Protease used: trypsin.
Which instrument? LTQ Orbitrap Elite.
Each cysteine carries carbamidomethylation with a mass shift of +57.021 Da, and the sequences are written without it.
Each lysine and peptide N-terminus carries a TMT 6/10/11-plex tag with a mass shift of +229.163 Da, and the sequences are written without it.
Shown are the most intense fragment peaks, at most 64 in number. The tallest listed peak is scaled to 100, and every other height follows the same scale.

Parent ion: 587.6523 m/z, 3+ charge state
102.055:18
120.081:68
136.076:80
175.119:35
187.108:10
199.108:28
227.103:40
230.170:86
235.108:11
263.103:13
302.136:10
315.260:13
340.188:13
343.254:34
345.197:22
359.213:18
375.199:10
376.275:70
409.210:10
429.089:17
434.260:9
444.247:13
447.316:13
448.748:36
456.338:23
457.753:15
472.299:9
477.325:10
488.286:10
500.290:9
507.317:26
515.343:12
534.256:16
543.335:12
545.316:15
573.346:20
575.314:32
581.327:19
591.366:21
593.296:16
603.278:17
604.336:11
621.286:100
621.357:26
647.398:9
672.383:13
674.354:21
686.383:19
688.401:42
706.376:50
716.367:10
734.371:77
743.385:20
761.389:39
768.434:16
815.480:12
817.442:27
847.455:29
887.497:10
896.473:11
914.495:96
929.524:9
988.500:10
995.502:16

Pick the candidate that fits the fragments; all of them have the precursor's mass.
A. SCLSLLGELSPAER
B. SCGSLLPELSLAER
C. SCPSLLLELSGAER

Option: B; peptide: SCGSLLPELSLAER. The matched b and y ions number 2 for A, 12 for B and 4 for C.

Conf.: confident
Assignments:
102.06  E immonium
175.12  y1
230.17  intact tag
340.19  LPE internal
375.20  y3
448.75  y8-H2O++
457.75  y8++
488.29  y4
534.26  b3
575.31  y5
593.30  a4
603.28  b4-H2O
621.29  b4
688.40  y6
706.38  a5
716.37  b5-H2O
734.37  b5
817.44  y7
847.46  b6
914.50  y8